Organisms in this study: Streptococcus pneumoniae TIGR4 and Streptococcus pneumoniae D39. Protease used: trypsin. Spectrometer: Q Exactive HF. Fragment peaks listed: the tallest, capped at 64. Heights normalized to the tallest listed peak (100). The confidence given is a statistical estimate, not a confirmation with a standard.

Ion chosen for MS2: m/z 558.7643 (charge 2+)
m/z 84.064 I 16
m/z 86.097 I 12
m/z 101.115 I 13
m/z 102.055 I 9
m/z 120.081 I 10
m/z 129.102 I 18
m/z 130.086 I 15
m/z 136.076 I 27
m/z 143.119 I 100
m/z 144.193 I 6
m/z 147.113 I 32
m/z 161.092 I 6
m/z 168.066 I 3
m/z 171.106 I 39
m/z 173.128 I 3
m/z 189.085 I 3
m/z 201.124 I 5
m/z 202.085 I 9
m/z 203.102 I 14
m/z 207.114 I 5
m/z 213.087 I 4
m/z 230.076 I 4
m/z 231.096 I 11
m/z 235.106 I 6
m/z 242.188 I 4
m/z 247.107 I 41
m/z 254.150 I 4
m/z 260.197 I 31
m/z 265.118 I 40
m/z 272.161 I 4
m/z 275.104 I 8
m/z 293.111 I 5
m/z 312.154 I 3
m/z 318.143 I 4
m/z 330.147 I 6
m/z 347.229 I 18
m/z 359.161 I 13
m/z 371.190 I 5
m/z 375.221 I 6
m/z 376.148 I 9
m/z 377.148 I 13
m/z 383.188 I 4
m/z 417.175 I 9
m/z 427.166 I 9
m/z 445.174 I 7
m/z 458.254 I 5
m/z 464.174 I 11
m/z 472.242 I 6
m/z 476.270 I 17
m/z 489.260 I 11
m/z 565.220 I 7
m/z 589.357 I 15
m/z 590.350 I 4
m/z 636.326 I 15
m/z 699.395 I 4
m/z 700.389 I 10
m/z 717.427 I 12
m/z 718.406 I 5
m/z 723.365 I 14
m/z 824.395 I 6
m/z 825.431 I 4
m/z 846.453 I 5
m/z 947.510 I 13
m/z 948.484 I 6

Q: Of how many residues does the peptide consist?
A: 9 residues.

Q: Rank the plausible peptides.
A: EYTSFNDIK [99%]

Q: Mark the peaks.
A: 86.097 L/I immonium | 102.055 a(1) | 120.081 F immonium | 129.102 y(1)-18 | 130.086 y(1)-17 | 136.076 Y immonium | 147.113 y(1) | 260.197 y(2) | 265.118 a(2) | 275.104 b(2)-18 | 293.111 b(2) | 375.221 y(3) | 376.148 b(3)-18 | 464.174 internal SFND | 472.242 y(4)-17 | 489.260 y(4) | 636.326 y(5) | 723.365 y(6) | 824.395 y(7)
Another precursor seems to contribute: AVTEQIESLK, charge 2, m/z 559.31; its peaks: 272.161 b(3) | 347.229 y(3) | 476.270 y(4) | 846.453 y(7)